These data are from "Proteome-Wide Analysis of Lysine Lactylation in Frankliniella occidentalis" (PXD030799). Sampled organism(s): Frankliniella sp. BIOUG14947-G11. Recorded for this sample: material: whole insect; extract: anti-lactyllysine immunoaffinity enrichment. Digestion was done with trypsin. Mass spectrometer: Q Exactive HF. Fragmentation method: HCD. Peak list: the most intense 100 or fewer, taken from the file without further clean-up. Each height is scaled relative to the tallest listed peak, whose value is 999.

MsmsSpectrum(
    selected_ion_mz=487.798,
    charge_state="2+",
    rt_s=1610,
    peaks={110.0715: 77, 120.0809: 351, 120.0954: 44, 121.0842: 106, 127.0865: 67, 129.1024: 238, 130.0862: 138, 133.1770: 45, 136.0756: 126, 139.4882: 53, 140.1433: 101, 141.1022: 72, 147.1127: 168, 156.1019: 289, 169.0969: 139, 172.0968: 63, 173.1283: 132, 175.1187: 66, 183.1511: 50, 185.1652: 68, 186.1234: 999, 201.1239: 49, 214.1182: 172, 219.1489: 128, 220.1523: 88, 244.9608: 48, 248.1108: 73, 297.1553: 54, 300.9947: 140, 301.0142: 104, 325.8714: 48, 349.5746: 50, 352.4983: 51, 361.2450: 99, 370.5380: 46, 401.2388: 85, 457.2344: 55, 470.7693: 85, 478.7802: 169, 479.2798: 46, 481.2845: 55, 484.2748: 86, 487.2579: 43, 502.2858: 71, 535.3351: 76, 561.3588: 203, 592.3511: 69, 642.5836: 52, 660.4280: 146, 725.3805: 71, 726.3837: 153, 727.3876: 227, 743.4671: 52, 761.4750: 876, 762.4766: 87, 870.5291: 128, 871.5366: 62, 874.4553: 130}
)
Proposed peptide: NVTVK[Lactyl]TIK [90%]
Mods: lactylation on K5
Monoisotopic mass: 973.5808 Da
Share of listed intensity explained: 47%
Bonds covered: 5 of 7
Measured neutral mass: 973.581 Da
Peak labels:
* 129.1024 = y1-H2O
* 130.0862 = y1-NH3
* 147.1127 = y1
* 173.1283 = int. VT-CO
* 186.1234 = a2
* 201.1239 = int. VT
* 214.1182 = b2
* 297.1553 = b3-H2O
* 361.2450 = y3
* 401.2388 = int. TVK[Lactyl]
* 502.2858 = int. TVK[Lactyl]T
* 561.3588 = y4
* 660.4280 = y5
* 743.4671 = y6-H2O
* 761.4750 = y6
* 762.4766 = y6 M+1